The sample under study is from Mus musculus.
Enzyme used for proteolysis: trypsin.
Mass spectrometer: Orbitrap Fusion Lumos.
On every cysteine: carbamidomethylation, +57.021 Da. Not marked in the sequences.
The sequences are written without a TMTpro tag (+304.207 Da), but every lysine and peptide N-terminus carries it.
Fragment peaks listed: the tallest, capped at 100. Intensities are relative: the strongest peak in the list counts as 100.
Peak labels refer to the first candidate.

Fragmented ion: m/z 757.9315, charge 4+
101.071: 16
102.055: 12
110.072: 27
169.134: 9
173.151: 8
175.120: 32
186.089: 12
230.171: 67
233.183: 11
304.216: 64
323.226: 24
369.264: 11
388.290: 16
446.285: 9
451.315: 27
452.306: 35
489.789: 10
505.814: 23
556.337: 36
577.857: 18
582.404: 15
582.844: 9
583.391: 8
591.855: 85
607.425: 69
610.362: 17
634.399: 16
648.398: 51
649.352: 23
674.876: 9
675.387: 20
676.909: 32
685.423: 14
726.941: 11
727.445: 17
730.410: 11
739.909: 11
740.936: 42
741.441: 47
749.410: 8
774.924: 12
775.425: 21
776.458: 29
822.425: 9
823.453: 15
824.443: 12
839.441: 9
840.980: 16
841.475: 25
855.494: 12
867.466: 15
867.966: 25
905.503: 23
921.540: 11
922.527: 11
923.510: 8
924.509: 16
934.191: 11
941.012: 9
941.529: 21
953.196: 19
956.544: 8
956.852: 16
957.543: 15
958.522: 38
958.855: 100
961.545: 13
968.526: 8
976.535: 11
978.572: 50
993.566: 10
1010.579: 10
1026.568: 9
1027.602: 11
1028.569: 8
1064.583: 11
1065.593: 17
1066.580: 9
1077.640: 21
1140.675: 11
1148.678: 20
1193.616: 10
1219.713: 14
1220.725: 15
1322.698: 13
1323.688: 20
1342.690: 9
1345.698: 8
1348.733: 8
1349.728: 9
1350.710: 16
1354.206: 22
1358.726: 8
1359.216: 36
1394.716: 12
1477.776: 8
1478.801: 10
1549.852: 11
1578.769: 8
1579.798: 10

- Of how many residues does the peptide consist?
  The peptide has 21 residues.

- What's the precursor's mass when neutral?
  3027.697 Da, calculated as (m/z − 1.00728) × 4.

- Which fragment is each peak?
  y1 (175.120), y2 (607.425), y2++ (304.216), y5 (921.540), y6 (978.572), y6++ (489.789), y7 (1077.640), y8 (1148.678), y9 (1219.713), y9++ (610.362), y12++ (774.924), y14++ (867.466), b1++ (369.264), b4++ (505.814), b5++ (556.337), b6++ (591.855), b7++ (648.398), b8++ (676.909), b9++ (740.936), b10++ (776.458), b11++ (840.980), b12++ (905.503), b13++ (941.012), b14++ (976.535), y6-NH3 (961.545), immonium Q (101.071), immonium E (102.055), b9++ 13C (741.441), y12++ 13C (775.425), b11++ 13C (841.475), y14++ 13C (867.966), y9 13C (1220.725)

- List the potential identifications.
  KSGETALGQAEEAAVGQADKR
ID confidence: near certain, 99%
Lower-ranked matches: n/a

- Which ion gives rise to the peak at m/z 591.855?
  That's b6++ at m/z 591.855, in other words the first 6 residues (KSGETA), charge 2+.

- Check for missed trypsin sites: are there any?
  Missed after K1 and K20; count 2.